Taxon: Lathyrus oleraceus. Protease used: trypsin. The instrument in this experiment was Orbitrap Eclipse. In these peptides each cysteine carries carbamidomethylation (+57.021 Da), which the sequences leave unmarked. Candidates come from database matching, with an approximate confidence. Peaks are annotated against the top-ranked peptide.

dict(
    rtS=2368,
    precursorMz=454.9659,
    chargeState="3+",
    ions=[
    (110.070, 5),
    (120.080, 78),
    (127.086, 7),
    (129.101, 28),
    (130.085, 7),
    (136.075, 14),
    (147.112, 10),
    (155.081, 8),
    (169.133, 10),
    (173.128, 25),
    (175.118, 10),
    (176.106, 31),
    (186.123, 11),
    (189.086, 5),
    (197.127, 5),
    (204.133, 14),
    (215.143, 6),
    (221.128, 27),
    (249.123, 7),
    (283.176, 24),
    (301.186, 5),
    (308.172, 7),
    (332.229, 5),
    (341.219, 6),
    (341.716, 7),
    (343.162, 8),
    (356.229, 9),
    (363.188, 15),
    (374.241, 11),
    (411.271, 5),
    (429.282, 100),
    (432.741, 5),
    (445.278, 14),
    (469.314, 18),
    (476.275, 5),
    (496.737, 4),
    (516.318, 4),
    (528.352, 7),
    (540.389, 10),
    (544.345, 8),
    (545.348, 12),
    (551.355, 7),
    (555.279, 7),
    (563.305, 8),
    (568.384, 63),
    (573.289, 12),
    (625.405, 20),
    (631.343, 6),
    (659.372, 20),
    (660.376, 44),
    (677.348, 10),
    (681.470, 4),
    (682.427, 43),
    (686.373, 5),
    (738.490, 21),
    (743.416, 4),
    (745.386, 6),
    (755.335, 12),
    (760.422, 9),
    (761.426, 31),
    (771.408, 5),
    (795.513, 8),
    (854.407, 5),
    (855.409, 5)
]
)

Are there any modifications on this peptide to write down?
No modifications to list.

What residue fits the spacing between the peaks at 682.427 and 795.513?
That is a gap of 113.086, so it matches leucine or isoleucine (L/I) (residue mass 113.084).

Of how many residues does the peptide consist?
13 residues.

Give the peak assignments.
147.112  y1 +K
332.229  y3 +GK
429.282  y4 +P
215.143  y4++
528.352  y5 +V
625.405  y6 +P
682.427  y7 +G
341.716  y7++
795.513  y8 +I
356.229  b3 +KNI
469.314  b4 +L
568.384  b5 +V
681.470  b6 +I
738.490  b7 +G
129.101  y1-H2O
130.085  y1-NH3
411.271  y4-H2O
551.355  b5-NH3
540.389  a5
283.176  internal PGK
341.219  internal NIL

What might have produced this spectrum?
KNILVIGPVPGKK
Estimated probability: 0.98
Further peaks fit a co-eluting peptide: FTDVAGLGK (2+, m/z 454.25): y2 204.133, b2 249.123, y4 374.241, y5 445.278, y6 544.345, y7 659.372, y8 760.422